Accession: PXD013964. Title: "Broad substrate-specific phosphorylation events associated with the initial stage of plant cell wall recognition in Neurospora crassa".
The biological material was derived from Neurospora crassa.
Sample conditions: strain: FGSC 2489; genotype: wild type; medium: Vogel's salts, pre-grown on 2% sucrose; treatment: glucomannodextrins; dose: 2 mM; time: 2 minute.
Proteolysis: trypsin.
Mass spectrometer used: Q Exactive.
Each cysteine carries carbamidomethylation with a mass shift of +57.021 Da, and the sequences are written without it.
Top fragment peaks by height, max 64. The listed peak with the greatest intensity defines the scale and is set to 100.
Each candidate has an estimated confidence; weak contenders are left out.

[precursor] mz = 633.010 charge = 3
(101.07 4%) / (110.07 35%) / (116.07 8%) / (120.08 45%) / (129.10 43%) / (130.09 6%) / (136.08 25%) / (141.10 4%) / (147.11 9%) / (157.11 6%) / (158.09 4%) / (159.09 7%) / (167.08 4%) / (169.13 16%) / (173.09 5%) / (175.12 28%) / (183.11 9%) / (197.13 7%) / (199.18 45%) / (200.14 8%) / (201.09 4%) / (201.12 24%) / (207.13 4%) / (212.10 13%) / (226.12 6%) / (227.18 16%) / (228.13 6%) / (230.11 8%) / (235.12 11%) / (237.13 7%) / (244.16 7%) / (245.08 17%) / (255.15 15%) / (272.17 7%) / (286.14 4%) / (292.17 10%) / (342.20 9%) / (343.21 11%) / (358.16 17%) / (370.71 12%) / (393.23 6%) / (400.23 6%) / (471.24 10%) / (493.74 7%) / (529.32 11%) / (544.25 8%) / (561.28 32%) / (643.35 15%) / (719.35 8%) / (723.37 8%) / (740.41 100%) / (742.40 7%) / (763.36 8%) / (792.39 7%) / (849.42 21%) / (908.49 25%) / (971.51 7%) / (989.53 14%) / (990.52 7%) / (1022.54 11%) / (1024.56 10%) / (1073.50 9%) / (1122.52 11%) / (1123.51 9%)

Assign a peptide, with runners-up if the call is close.
#1 LLDEIYKNPAPNSVAPR - 99%

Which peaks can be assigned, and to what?
136.08,immonium Y
157.11,y1-H2O
158.09,y1-NH3
175.12,y1
199.18,a2
212.10,internal NP
227.18,b2
245.08,internal DE
255.15,y2-NH3
272.17,y2
292.17,internal YK
342.20,b3
343.21,y3
358.16,internal LDE
370.71,y7^2+
471.24,b4
529.32,y5
643.35,y6
723.37,y7-NH3
740.41,y7
908.49,y9
971.51,b8-H2O
989.53,b8
1022.54,y10

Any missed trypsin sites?
1, located after K7.

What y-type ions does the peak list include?
y1, y2, y3, y5, y6, y7, y9 and y10.